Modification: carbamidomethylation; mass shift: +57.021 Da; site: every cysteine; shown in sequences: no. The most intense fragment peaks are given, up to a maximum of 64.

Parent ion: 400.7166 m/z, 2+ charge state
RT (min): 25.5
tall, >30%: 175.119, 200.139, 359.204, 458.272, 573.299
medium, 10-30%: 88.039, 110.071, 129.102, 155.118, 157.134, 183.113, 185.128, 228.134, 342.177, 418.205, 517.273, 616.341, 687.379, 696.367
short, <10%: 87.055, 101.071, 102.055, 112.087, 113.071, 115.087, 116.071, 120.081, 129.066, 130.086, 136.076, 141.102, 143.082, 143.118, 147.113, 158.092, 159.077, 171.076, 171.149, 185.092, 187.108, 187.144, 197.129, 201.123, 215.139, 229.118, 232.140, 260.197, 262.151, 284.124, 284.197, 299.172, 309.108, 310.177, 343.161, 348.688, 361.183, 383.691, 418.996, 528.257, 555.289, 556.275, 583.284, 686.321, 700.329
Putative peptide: NIDVPSR
Conf.: 98%
Formula: C33H57N11O12
Monoisotopic mass: 799.4188 Da
Share of listed intensity explained: 54%
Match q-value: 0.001
Species: Homo sapiens
Stretches of unproven order: N1-I2
Explained peaks: 87.055 [a1], 88.039 [imm. D], 112.087 [imm. R-NH3], 158.092 [y1-NH3], 175.119 [y1], 185.092 [internal PS], 197.129 [internal VP], 200.139 [a2], 201.123 [internal ID-CO], 228.134 [b2], 229.118 [internal ID], 262.151 [y2], 342.177 [y3-NH3], 343.161 [b3], 359.204 [y3], 458.272 [y4], 555.289 [y5-H2O], 556.275 [y5-NH3], 573.299 [y5]

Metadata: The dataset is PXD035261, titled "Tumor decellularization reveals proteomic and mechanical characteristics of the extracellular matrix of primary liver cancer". The sample comes from Homo sapiens. Proteolysis was carried out with trypsin. Peptides were fragmented with HCD and the spectra were recorded on Orbitrap Fusion Lumos.